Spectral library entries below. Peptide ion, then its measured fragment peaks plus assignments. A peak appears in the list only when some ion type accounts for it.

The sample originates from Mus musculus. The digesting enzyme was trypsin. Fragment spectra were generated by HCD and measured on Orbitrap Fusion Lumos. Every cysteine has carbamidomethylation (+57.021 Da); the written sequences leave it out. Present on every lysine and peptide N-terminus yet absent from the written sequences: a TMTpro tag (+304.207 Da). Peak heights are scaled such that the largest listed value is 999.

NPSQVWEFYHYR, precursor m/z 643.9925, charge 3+
101.07; 127 "imm(Q)"
110.07; 151 "imm(H)"
120.08; 114 "imm(F)"
136.08; 125 "imm(Y)"
159.09; 507 "imm(W)"
175.12; 158 "y1"
238.12; 52 "y3²⁺"
295.14; 53 "internal PSQ-H2O"
301.13; 71 "internal YH"
305.21; 126 "tag ion"
313.15; 46 "internal PSQ"
316.13; 49 "internal WE"
338.18; 147 "y2"
391.26; 41 "a1"
419.26; 999 "b1"
448.20; 57 "internal FYH"
458.21; 73 "y3-NH3"
475.24; 141 "y3"
542.24; 84 "y7-NH3²⁺"
585.33; 323 "b3-H2O"
603.34; 239 "b3"
638.30; 249 "y4"
703.41; 106 "a4"
713.39; 109 "b4-H2O"
731.40; 547 "b4"
785.37; 484 "y5"
802.47; 49 "a5"
813.44; 60 "b5-NH3"
830.47; 306 "b5"
896.41; 56 "y6-H2O"
914.42; 567 "y6"
1083.47; 49 "y7-NH3"
1100.50; 740 "y7"
1199.56; 237 "y8"
1327.62; 46 "y9"
How sure: confident, 99%

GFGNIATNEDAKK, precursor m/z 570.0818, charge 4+
120.08; 27 "imm(F)"
172.07; 36 "internal GN"
216.10; 42 "internal TN"
226.08; 20 "internal NE-H2O"
244.09; 26 "internal NE"
305.21; 77 "tag ion"
362.24; 69 "b1"
442.32; 128 "y2²⁺"
451.32; 174 "y1"
477.83; 199 "y3²⁺"
481.31; 16 "a2"
509.30; 141 "b2"
535.35; 230 "y4²⁺"
566.33; 150 "b3"
590.87; 30 "y5-H2O²⁺"
599.87; 142 "y5²⁺"
648.38; 31 "y6-NH3²⁺"
652.37; 82 "a4"
656.89; 130 "y6²⁺"
680.37; 999 "b4"
698.41; 21 "y7-H2O²⁺"
698.90; 52 "y7-NH3²⁺"
707.41; 238 "y7²⁺"
733.93; 64 "y8-H2O²⁺"
734.42; 66 "y8-NH3²⁺"
742.93; 102 "y8²⁺"
765.46; 56 "a5"
793.45; 125 "b5"
864.49; 66 "b6"
965.54; 17 "b7"
How sure: confident, 99%